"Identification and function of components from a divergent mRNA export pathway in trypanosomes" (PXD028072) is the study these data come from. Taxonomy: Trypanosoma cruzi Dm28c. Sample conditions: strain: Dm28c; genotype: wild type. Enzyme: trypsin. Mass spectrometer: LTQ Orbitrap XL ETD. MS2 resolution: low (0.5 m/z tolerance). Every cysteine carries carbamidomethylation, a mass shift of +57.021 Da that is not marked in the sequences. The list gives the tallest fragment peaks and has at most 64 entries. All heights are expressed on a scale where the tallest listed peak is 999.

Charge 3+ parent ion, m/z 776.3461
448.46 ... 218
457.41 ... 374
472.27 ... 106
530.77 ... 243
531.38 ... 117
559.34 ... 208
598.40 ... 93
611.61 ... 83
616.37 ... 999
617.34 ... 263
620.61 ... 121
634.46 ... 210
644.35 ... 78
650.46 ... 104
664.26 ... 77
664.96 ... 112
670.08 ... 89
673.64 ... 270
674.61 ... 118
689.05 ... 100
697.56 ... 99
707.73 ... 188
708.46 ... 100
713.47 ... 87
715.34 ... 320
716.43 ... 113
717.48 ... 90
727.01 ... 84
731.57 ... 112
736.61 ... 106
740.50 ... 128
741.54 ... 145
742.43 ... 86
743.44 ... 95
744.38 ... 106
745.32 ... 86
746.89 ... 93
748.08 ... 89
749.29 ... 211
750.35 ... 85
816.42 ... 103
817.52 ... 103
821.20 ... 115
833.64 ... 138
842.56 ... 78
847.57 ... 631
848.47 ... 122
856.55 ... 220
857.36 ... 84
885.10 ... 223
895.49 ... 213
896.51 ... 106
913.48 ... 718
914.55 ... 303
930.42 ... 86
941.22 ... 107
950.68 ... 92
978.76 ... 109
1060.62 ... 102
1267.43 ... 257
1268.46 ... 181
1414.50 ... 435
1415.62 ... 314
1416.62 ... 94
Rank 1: EAIDSQECNGYFPTVGSPEAR
Match probability: 0.90
Modifications: only the fixed ones; Mass error: -0.3 ppm; Share of listed intensity explained: 62%; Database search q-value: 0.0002; Neutral mass: 2326.016 Da
Marked peaks: 457.41 [y9 2+], 472.27 [y4], 530.77 [y10 2+], 559.34 [y5], 616.37 [y6], 617.34 [y6 iso1], 634.46 [b11 2+], 644.35 [b6], 707.73 [b12 2+], 715.34 [y7], 716.43 [y7 iso1], 816.42 [y8], 842.56 [y15 2+], 847.57 [b15-H2O 2+], 856.55 [b15 2+], 885.10 [b16 2+], 895.49 [y9-H2O], 896.51 [y9-H2O iso1], 913.48 [y9], 914.55 [y9 iso1], 1060.62 [y10], 1267.43 [b11], 1268.46 [b11 iso1], 1414.50 [b12], 1415.62 [b12 iso1]